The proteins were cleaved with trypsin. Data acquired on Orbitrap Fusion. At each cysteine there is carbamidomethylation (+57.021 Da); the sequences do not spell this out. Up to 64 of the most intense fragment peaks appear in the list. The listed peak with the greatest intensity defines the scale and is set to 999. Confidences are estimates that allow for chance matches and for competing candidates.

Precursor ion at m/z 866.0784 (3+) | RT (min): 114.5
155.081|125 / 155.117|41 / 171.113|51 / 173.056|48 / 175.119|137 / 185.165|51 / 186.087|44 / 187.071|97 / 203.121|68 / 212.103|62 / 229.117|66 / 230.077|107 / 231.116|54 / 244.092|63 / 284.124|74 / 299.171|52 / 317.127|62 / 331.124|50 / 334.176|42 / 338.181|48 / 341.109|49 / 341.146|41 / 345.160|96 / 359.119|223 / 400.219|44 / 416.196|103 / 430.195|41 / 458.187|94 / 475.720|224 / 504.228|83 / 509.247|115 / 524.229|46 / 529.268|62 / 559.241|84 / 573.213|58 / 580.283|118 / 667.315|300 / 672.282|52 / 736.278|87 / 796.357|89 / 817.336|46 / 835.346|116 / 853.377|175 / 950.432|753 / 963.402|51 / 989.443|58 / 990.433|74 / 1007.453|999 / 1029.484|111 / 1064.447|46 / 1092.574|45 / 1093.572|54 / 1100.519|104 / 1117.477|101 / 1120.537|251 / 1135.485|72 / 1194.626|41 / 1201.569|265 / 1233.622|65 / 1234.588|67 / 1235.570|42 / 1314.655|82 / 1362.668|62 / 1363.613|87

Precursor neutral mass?
With 1.00728 as the proton mass, (m/z − 1.00728) × 3 = 2595.213 Da.

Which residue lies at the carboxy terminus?
That is arginine (R).

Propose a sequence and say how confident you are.
DGGEVDYVGATAVELIGPGESAGNYR, firm

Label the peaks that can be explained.
- 175.12: y1 +R
- 338.18: y2 +Y
- 509.25: y4 +GN
- 580.28: y5 +A
- 667.32: y6 +S
- 796.36: y7 +E
- 853.38: y8 +G
- 950.43: y9 +P
- 475.72: y9++
- 1007.45: y10 +G
- 504.23: y10++
- 1120.54: y11 +I
- 1233.62: y12 +L
- 1362.67: y13 +E
- 173.06: b2 +DG
- 230.08: b3 +G
- 359.12: b4 +E
- 458.19: b5 +V
- 573.21: b6 +D
- 736.28: b7 +Y
- 835.35: b8 +V
- 963.40: b10 +GA
- 1064.45: b11 +T
- 1135.49: b12 +A
- 1363.61: b14 +VE
- 989.44: y10-H2O
- 990.43: y10-NH3
- 341.11: b4-H2O
- 817.34: b8-H2O
- 1117.48: b12-H2O
- 331.12: a4
- 430.20: a5
- 155.08: int(GP)
- 171.11: int(AV)
- 187.07: int(GE)
- 212.10: int(GPG)
- 229.12: int(EV)
- 244.09: int(GGE)
- 284.12: int(PGE)
- 341.15: int(GPGE)